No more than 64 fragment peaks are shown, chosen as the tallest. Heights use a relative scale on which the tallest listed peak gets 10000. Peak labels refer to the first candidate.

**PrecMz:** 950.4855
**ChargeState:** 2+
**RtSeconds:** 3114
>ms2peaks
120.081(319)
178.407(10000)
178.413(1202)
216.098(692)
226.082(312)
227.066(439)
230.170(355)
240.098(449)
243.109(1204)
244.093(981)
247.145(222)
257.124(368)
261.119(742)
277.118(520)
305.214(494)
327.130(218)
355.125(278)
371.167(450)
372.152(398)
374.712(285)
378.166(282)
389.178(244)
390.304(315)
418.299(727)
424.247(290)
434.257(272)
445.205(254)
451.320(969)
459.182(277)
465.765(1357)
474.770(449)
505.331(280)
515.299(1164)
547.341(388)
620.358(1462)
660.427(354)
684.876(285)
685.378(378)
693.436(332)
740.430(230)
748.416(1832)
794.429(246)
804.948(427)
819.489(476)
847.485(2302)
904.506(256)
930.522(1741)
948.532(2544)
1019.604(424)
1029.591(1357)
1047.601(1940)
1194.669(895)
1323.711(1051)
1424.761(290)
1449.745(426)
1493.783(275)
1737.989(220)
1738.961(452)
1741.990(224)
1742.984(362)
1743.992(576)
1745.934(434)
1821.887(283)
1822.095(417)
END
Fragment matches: immonium F at 120.081; internal SQ at 216.098; y2-H2O at 243.109; y2-NH3 at 244.093; internal VF at 247.145; internal QQ at 257.124; y2 at 261.119; internal FE at 277.118; tag ion at 305.214; y3-H2O at 371.167; y3-NH3 at 372.152; internal FET at 378.166; y3 at 389.178; a1 at 390.304; b1 at 418.299; internal TSQQ at 445.205; y4-NH3 at 459.182; b2 at 505.331; b3 at 620.358; b4 at 748.416; a5 at 819.489; b5 at 847.485; b6-H2O at 930.522; b6 at 948.532; a7 at 1019.604; b7-H2O at 1029.591; b7 at 1047.601; b8 at 1194.669; b9 at 1323.711; b10 at 1424.761; b11-H2O at 1493.783
Ranked matches:
1. (+304.21)-LSDQVTVFETSQQN | 0.99
Modifications: a TMTpro tag on the N-terminus
Chemical formula: C75[13C]7H131N19[15N]2O30
Monoisotopic mass: 1898.9546 Da
Error: +1.0 ppm
Matched intensity: 51%
Cleavages seen: 12 of 13
Organism: Homo sapiens
Residues whose order the peaks leave open: Q13-N14

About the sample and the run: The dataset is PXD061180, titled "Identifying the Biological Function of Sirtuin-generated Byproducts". Organism of origin: Homo sapiens. The sample: strain: HCT116; material: cell lysate; extract: soluble fraction after 48-58 °C heat gradient; multiplexed treatments: water control, O-acetyl-ADP-ribose, ADP-ribose, nicotinamide, NAD, AMP (1 mM each). The enzyme used for digestion was trypsin. Instrument: Orbitrap Fusion Lumos (fragmentation by HCD).